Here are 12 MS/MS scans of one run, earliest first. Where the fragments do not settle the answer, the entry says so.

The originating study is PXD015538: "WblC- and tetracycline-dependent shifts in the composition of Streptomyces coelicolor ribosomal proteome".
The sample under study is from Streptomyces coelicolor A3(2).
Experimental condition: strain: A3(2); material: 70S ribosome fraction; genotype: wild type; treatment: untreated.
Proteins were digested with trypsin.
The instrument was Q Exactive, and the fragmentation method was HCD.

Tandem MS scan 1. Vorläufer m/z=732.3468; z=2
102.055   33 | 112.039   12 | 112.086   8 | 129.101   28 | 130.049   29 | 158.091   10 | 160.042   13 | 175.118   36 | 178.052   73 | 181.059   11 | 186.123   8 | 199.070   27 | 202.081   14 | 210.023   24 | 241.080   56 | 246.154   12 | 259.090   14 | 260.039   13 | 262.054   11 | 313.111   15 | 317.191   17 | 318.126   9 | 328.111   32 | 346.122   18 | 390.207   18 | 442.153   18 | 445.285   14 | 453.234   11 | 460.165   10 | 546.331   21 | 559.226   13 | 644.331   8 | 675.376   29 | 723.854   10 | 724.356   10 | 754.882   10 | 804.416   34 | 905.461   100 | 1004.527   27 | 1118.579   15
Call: (+42.01)-SESNVTEETKAAR, secure
Calculated mass: 1462.6900 Da; Intensity explained: 67%; Species: Streptomyces coelicolor; Neutral mass: 1462.679 Da; Order not fixed by the main ion series: none
Fragment assignments:
102.055   33 a1 | 112.039   12 none | 112.086   8 imm R-NH3 | 129.101   28 none | 130.049   29 b1 | 158.091   10 y1-NH3 | 160.042   13 none | 175.118   36 y1 | 178.052   73 none | 181.059   11 none | 186.123   8 none | 199.070   27 none | 202.081   14 int(SN) | 210.023   24 none | 241.080   56 b2-H2O | 246.154   12 y2 | 259.090   14 b2 | 260.039   13 none | 262.054   11 none | 313.111   15 none | 317.191   17 y3 | 318.126   9 a3 | 328.111   32 b3-H2O | 346.122   18 b3 | 390.207   18 none | 442.153   18 b4-H2O | 445.285   14 y4 | 453.234   11 y8²⁺ | 460.165   10 b4 | 546.331   21 y5 | 559.226   13 b5 | 644.331   8 none | 675.376   29 y6 | 723.854   10 none | 724.356   10 none | 754.882   10 none | 804.416   34 y7 | 905.461   100 y8 | 1004.527   27 y9 | 1118.579   15 y10

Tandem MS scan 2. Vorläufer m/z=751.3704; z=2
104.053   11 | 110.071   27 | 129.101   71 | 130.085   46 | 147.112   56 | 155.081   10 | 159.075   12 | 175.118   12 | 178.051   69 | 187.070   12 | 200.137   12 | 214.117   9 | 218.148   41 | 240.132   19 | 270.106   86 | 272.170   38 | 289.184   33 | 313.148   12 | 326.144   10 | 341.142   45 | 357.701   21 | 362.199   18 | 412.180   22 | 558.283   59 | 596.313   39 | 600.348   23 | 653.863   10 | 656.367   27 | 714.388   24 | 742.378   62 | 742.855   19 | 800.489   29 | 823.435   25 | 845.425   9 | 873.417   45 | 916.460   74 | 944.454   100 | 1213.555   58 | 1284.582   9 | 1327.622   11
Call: RLTGNAEMAPGDAAK, probable
Calculated mass: 1500.7355 Da; Intensity explained: 73%; Species: Streptomyces coelicolor; Neutral mass: 1500.726 Da; Order not fixed by the main ion series: R1-E7, P10-D12
Fragment assignments:
104.053   11 imm M | 110.071   27 none | 129.101   71 y1-H2O | 130.085   46 y1-NH3 | 147.112   56 y1 | 155.081   10 int(PG) | 159.075   12 int(TG) | 175.118   12 none | 178.051   69 none | 187.070   12 int(DA) | 200.137   12 y2-H2O | 214.117   9 none | 218.148   41 y2 | 240.132   19 none | 270.106   86 int(PGD) | 272.170   38 none | 289.184   33 y3 | 313.148   12 none | 326.144   10 none | 341.142   45 int(APGD) | 357.701   21 none | 362.199   18 none | 412.180   22 int(PGDAA) | 558.283   59 y6 | 596.313   39 b6-NH3 | 600.348   23 none | 653.863   10 none | 656.367   27 none | 714.388   24 a7 | 742.378   62 b7 | 742.855   19 precursor-NH3²⁺ | 800.489   29 none | 823.435   25 none | 845.425   9 a8 | 873.417   45 b8 | 916.460   74 a9 | 944.454   100 b9 | 1213.555   58 b12 | 1284.582   9 b13 | 1327.622   11 y14-H2O

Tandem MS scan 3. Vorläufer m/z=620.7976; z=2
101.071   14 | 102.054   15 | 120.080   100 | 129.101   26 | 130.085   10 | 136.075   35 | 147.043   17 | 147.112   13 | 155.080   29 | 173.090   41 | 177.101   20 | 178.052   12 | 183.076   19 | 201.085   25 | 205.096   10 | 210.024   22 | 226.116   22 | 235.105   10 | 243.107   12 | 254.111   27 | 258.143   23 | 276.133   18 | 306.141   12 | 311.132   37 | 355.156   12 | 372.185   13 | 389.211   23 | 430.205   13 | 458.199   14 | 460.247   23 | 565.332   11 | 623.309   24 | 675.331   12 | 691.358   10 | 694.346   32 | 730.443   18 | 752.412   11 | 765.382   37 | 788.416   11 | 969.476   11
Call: EAAGFAAYANQK, secure
Calculated mass: 1239.5884 Da; Intensity explained: 76%; Species: Streptomyces coelicolor; Neutral mass: 1239.581 Da; Order not fixed by the main ion series: E1-A2, G4-F5, N10-Q11
Fragment assignments:
101.071   14 imm Q | 102.054   15 a1 | 120.080   100 imm F | 129.101   26 y1-H2O | 130.085   10 y1-NH3 | 136.075   35 imm Y | 147.043   17 none | 147.112   13 y1 | 155.080   29 none | 173.090   41 a2 | 177.101   20 int(GF-CO) | 178.052   12 none | 183.076   19 b2-H2O | 201.085   25 b2 | 205.096   10 int(GF) | 210.024   22 none | 226.116   22 none | 235.105   10 int(AY) | 243.107   12 int(NQ) | 254.111   27 b3-H2O | 258.143   23 y2-NH3 | 276.133   18 int(AGF) | 306.141   12 int(AAY) | 311.132   37 b4-H2O | 355.156   12 none | 372.185   13 y3-NH3 | 389.211   23 y3 | 430.205   13 none | 458.199   14 b5-H2O | 460.247   23 y4 | 565.332   11 none | 623.309   24 y5 | 675.331   12 none | 691.358   10 none | 694.346   32 y6 | 730.443   18 none | 752.412   11 none | 765.382   37 y7 | 788.416   11 none | 969.476   11 y9

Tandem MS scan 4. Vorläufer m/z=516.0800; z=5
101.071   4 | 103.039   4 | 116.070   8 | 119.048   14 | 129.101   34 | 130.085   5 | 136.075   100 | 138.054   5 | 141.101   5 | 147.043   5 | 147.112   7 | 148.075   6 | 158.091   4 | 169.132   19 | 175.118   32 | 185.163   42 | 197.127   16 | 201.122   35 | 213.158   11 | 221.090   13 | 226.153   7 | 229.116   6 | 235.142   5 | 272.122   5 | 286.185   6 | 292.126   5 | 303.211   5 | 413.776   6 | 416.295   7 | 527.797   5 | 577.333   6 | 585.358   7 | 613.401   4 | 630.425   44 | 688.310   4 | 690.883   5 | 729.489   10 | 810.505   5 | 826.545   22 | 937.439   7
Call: IVYGAM(+15.99)EGLREKTGNDPVITLKR, probable
Calculated mass: 2575.3792 Da; Intensity explained: 64%; Species: Streptomyces coelicolor; Neutral mass: 2575.364 Da; Order not fixed by the main ion series: I1-V2, Y3-D16, I19-T20
Fragment assignments:
101.071   4 none | 103.039   4 none | 116.070   8 none | 119.048   14 none | 129.101   34 none | 130.085   5 none | 136.075   100 imm Y | 138.054   5 none | 141.101   5 none | 147.043   5 none | 147.112   7 none | 148.075   6 none | 158.091   4 y1-NH3 | 169.132   19 int(PV-CO) | 175.118   32 y1 | 185.163   42 a2 | 197.127   16 int(PV) | 201.122   35 none | 213.158   11 b2 | 221.090   13 int(YG) | 226.153   7 none | 229.116   6 none | 235.142   5 none | 272.122   5 none | 286.185   6 y2-NH3 | 292.126   5 int(YGA) | 303.211   5 y2 | 413.776   6 y7²⁺ | 416.295   7 y3 | 527.797   5 none | 577.333   6 none | 585.358   7 none | 613.401   4 y5-NH3 | 630.425   44 y5 | 688.310   4 none | 690.883   5 none | 729.489   10 y6 | 810.505   5 none | 826.545   22 y7 | 937.439   7 none

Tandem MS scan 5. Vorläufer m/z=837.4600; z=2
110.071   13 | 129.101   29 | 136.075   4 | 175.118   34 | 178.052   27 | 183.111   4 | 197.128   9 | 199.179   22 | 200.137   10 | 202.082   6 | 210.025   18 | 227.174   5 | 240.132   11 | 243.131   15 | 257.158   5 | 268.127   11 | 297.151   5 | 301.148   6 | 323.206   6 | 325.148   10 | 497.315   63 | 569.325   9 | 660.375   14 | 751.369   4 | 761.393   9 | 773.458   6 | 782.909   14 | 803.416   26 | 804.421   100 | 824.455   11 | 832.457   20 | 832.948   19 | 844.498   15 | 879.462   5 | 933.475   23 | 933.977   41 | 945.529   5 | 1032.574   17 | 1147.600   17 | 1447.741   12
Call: ILSGGVDSTALYPPKR, secure
Calculated mass: 1672.9148 Da; Intensity explained: 33%; Species: Streptomyces coelicolor; Neutral mass: 1672.905 Da; Order not fixed by the main ion series: S3-V6, S8-T9, P13-K15
Fragment assignments:
110.071   13 none | 129.101   29 none | 136.075   4 imm Y | 175.118   34 y1 | 178.052   27 none | 183.111   4 none | 197.128   9 none | 199.179   22 a2 | 200.137   10 none | 202.082   6 int(SGG) | 210.025   18 none | 227.174   5 b2 | 240.132   11 none | 243.131   15 none | 257.158   5 none | 268.127   11 none | 297.151   5 none | 301.148   6 int(SGGV) | 323.206   6 int(PPK) | 325.148   10 none | 497.315   63 y4 | 569.325   9 none | 660.375   14 y5 | 751.369   4 none | 761.393   9 none | 773.458   6 y6 | 782.909   14 none | 803.416   26 none | 804.421   100 none | 824.455   11 none | 832.457   20 none | 832.948   19 none | 844.498   15 y7 | 879.462   5 none | 933.475   23 none | 933.977   41 none | 945.529   5 none | 1032.574   17 y9 | 1147.600   17 y10 | 1447.741   12 y14

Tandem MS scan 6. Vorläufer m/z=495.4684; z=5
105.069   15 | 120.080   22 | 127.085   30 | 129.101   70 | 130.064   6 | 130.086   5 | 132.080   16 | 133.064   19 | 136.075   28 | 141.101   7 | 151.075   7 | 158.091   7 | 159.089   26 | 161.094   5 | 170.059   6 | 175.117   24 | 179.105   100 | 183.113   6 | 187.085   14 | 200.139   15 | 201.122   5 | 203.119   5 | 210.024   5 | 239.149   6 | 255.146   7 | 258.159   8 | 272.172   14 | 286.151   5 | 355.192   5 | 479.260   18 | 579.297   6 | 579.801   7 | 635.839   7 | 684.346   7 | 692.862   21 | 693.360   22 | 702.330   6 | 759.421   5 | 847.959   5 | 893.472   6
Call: VWIYKGDVKNIAEVRAENAAAR, probable
Calculated mass: 2472.3237 Da; Intensity explained: 30%; Species: Streptomyces coelicolor; Neutral mass: 2472.306 Da; Order not fixed by the main ion series: V1-W2, I3-K9, A12-E13, V14-A21
Fragment assignments:
105.069   15 none | 120.080   22 none | 127.085   30 none | 129.101   70 none | 130.064   6 none | 130.086   5 none | 132.080   16 none | 133.064   19 none | 136.075   28 imm Y | 141.101   7 none | 151.075   7 none | 158.091   7 y1-NH3 | 159.089   26 imm W | 161.094   5 none | 170.059   6 none | 175.117   24 y1 | 179.105   100 none | 183.113   6 none | 187.085   14 none | 200.139   15 none | 201.122   5 none | 203.119   5 none | 210.024   5 none | 239.149   6 none | 255.146   7 none | 258.159   8 a2 | 272.172   14 none | 286.151   5 b2 | 355.192   5 none | 479.260   18 y9²⁺ | 579.297   6 y11²⁺ | 579.801   7 y11²⁺ M+1 | 635.839   7 y12²⁺ | 684.346   7 none | 692.862   21 y13²⁺ | 693.360   22 y13²⁺ M+1 | 702.330   6 none | 759.421   5 none | 847.959   5 none | 893.472   6 none

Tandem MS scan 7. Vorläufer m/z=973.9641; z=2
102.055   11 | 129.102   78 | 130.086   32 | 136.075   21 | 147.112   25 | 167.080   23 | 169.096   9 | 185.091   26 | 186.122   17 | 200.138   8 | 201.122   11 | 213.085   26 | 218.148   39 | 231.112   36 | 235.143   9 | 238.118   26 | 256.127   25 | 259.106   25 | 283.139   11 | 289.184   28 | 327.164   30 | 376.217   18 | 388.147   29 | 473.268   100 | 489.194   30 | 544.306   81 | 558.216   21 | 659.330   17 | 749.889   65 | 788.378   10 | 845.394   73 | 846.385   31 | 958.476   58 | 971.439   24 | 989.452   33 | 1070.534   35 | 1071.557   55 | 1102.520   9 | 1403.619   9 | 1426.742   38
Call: (-17.03)-QFETSDGKLLGEDAPSAAK, secure
Calculated mass: 1945.9269 Da; Intensity explained: 80%; Species: Streptomyces coelicolor; Neutral mass: 1945.914 Da; Order not fixed by the main ion series: Q1-F2, S5-K8
Fragment assignments:
102.055   11 imm E | 129.102   78 y1-H2O | 130.086   32 y1-NH3 | 136.075   21 none | 147.112   25 y1 | 167.080   23 int(PS-H2O) | 169.096   9 int(AP) | 185.091   26 int(PS) | 186.122   17 int(GK) | 200.138   8 y2-H2O | 201.122   11 y2-NH3 | 213.085   26 none | 218.148   39 y2 | 231.112   36 a2 | 235.143   9 none | 238.118   26 int(APS-H2O) | 256.127   25 int(APS) | 259.106   25 b2 | 283.139   11 none | 289.184   28 y3 | 327.164   30 int(APSA) | 376.217   18 y4 | 388.147   29 b3 | 473.268   100 y5 | 489.194   30 b4 | 544.306   81 y6 | 558.216   21 b5-H2O | 659.330   17 y7 | 749.889   65 none | 788.378   10 y8 | 845.394   73 y9 | 846.385   31 none | 958.476   58 y10 | 971.439   24 b9-H2O | 989.452   33 b9 | 1070.534   35 none | 1071.557   55 y11 | 1102.520   9 none | 1403.619   9 b13 | 1426.742   38 none

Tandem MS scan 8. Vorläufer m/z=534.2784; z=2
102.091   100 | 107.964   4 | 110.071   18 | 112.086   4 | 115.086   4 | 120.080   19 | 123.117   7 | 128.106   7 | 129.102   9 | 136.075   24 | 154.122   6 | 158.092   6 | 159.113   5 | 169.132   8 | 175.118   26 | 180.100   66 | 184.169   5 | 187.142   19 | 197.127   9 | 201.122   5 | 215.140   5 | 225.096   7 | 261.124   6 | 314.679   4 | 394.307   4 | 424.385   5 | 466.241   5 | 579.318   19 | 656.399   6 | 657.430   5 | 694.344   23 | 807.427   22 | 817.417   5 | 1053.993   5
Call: LM(+15.99)LDIAGYR, secure
Calculated mass: 1066.5481 Da; Intensity explained: 29%; Species: Streptomyces coelicolor; Neutral mass: 1066.542 Da; Order not fixed by the main ion series: L1-M2, I5-Y8
Fragment assignments:
102.091   100 none | 107.964   4 none | 110.071   18 none | 112.086   4 imm R-NH3 | 115.086   4 none | 120.080   19 none | 123.117   7 none | 128.106   7 none | 129.102   9 none | 136.075   24 imm Y | 154.122   6 none | 158.092   6 y1-NH3 | 159.113   5 none | 169.132   8 none | 175.118   26 y1 | 180.100   66 none | 184.169   5 none | 187.142   19 none | 197.127   9 b2-CH4SO | 201.122   5 none | 215.140   5 none | 225.096   7 none | 261.124   6 b2 | 314.679   4 none | 394.307   4 none | 424.385   5 none | 466.241   5 none | 579.318   19 y5 | 656.399   6 none | 657.430   5 none | 694.344   23 y6 | 807.427   22 y7 | 817.417   5 none | 1053.993   5 none

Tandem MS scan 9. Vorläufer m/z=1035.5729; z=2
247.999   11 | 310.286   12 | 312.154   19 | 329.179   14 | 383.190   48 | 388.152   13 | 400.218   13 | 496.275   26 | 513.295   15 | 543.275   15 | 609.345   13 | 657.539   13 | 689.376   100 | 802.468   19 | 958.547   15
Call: QSLALLAQDTAGVIPSSTAVK, probable
Calculated mass: 2069.1368 Da; Intensity explained: 86%; Species: Streptomyces coelicolor; Neutral mass: 2069.131 Da; Order not fixed by the main ion series: Q1-L3, L6-A11, G12-V13, P15-K21
Fragment assignments:
247.999   11 none | 310.286   12 none | 312.154   19 b3-NH3 | 329.179   14 b3 | 383.190   48 b4-NH3 | 388.152   13 none | 400.218   13 b4 | 496.275   26 b5-NH3 | 513.295   15 b5 | 543.275   15 int(PSSTAV) | 609.345   13 b6-NH3 | 657.539   13 none | 689.376   100 y7 | 802.468   19 y8 | 958.547   15 y10

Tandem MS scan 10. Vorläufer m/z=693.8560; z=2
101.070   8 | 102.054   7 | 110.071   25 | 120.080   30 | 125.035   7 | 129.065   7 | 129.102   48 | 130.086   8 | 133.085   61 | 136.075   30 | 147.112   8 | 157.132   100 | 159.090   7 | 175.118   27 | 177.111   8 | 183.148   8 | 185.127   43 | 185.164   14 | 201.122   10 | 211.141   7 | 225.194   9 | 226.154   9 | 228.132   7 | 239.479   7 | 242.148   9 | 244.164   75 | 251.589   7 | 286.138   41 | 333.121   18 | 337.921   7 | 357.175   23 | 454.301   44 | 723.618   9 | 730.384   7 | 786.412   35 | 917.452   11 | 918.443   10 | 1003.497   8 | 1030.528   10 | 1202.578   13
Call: ALGDLMSNMPLPK, secure
Calculated mass: 1385.7047 Da; Intensity explained: 62%; Species: Streptomyces coelicolor; Neutral mass: 1385.697 Da; Order not fixed by the main ion series: A1-L2, S7-M9, P10-L11
Fragment assignments:
101.070   8 none | 102.054   7 none | 110.071   25 none | 120.080   30 none | 125.035   7 none | 129.065   7 none | 129.102   48 y1-H2O | 130.086   8 y1-NH3 | 133.085   61 none | 136.075   30 none | 147.112   8 y1 | 157.132   100 a2 | 159.090   7 none | 175.118   27 none | 177.111   8 none | 183.148   8 int(PL-CO) | 185.127   43 b2 | 185.164   14 none | 201.122   10 none | 211.141   7 int(PL) | 225.194   9 none | 226.154   9 y2-H2O | 228.132   7 none | 239.479   7 none | 242.148   9 b3 | 244.164   75 y2 | 251.589   7 none | 286.138   41 int(LGD) | 333.121   18 int(MSN) | 337.921   7 none | 357.175   23 b4 | 454.301   44 y4 | 723.618   9 none | 730.384   7 none | 786.412   35 y7 | 917.452   11 y8 | 918.443   10 none | 1003.497   8 none | 1030.528   10 y9 | 1202.578   13 y11

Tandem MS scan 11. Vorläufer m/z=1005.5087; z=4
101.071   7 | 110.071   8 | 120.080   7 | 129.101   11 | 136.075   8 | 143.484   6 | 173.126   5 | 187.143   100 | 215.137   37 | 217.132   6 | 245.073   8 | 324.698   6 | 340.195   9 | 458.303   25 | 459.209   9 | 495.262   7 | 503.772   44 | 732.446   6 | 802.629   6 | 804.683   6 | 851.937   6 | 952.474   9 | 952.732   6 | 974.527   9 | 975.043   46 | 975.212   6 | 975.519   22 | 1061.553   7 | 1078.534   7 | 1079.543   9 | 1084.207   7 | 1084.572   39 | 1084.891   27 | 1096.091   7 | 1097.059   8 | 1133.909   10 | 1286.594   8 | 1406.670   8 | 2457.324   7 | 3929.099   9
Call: TLEDYFPNKVHQQEVNEPFKVLELDNRYDVIAR, uncertain
Neutral mass: 4018.006 Da
Fragment assignments:
101.071   7 imm Q | 110.071   8 imm H | 120.080   7 imm F | 129.101   11 none | 136.075   8 imm Y | 143.484   6 none | 173.126   5 none | 187.143   100 a2 | 215.137   37 b2 | 217.132   6 none | 245.073   8 int(ED) | 324.698   6 none | 340.195   9 int(PNK) | 458.303   25 y4 | 459.209   9 b4 | 495.262   7 y8-NH3²⁺ | 503.772   44 y8²⁺ | 732.446   6 none | 802.629   6 none | 804.683   6 none | 851.937   6 none | 952.474   9 none | 952.732   6 none | 974.527   9 y16²⁺ | 975.043   46 none | 975.212   6 none | 975.519   22 none | 1061.553   7 none | 1078.534   7 none | 1079.543   9 none | 1084.207   7 y27³⁺ | 1084.572   39 none | 1084.891   27 none | 1096.091   7 y18²⁺ | 1097.059   8 none | 1133.909   10 none | 1286.594   8 none | 1406.670   8 none | 2457.324   7 none | 3929.099   9 none

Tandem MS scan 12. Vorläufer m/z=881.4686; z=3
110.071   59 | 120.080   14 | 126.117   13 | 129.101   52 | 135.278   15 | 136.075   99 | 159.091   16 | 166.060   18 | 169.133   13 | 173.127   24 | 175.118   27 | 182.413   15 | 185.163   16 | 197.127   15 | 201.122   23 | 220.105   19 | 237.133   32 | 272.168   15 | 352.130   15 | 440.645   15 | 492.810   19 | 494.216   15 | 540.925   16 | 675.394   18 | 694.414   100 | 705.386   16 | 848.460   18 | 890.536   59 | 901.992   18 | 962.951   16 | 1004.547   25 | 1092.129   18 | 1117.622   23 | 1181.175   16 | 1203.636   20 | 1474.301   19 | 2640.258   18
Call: VHGSALFERGETQILGVTTLNMLR, uncertain
Neutral mass: 2641.384 Da
Fragment assignments:
110.071   59 imm H | 120.080   14 imm F | 126.117   13 none | 129.101   52 none | 135.278   15 none | 136.075   99 none | 159.091   16 none | 166.060   18 none | 169.133   13 none | 173.127   24 none | 175.118   27 y1 | 182.413   15 none | 185.163   16 none | 197.127   15 none | 201.122   23 none | 220.105   19 none | 237.133   32 b2 | 272.168   15 none | 352.130   15 none | 440.645   15 none | 492.810   19 none | 494.216   15 none | 540.925   16 none | 675.394   18 none | 694.414   100 none | 705.386   16 none | 848.460   18 y7 | 890.536   59 none | 901.992   18 none | 962.951   16 none | 1004.547   25 y9 | 1092.129   18 none | 1117.622   23 y10 | 1181.175   16 none | 1203.636   20 y22²⁺ | 1474.301   19 none | 2640.258   18 none